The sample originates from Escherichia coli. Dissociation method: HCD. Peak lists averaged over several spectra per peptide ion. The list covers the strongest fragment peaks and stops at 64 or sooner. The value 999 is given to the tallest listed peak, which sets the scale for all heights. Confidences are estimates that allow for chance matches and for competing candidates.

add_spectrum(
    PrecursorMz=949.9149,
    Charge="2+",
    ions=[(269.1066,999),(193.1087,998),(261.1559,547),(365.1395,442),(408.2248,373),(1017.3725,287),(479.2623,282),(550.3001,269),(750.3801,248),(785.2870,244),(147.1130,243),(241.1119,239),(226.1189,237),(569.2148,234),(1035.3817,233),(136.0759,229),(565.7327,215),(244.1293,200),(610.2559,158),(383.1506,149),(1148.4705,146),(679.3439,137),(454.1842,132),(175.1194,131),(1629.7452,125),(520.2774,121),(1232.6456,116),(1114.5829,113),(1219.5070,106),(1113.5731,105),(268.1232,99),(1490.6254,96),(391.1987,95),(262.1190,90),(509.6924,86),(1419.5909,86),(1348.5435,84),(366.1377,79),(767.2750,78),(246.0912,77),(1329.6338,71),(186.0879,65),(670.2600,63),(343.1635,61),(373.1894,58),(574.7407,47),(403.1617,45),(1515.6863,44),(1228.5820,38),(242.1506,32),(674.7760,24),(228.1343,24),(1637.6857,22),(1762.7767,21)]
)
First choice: HMNADTDYSIAEAAFN[Deamidated]K
Confidence: 99%
Mods: deamidation on N16 | Theoretical neutral mass: 1897.8152 Da | Share of listed intensity explained: 54% | Backbone bonds with an ion: 14 of 16 | Protein's organism: Escherichia coli
Peak annotations:
136.0759 immonium Y
147.1130 y1
186.0879 NA internal
241.1119 a2
244.1293 y2-H2O
246.0912 MN internal
269.1066 b2
343.1635 AEAA internal
365.1395 b3-H2O
366.1377 b3-H2O 13C
383.1506 b3
391.1987 y3-H2O
454.1842 b4
565.7327 b10-H2O^2+
569.2148 b5
574.7407 b10^2+
610.2559 b11^2+
670.2600 b6
674.7760 b12^2+
767.2750 b7-H2O
785.2870 b7
1017.3725 b9-H2O
1035.3817 b9
1148.4705 b10
1219.5070 b11
1348.5435 b12
1419.5909 b13
1490.6254 b14
1637.6857 b15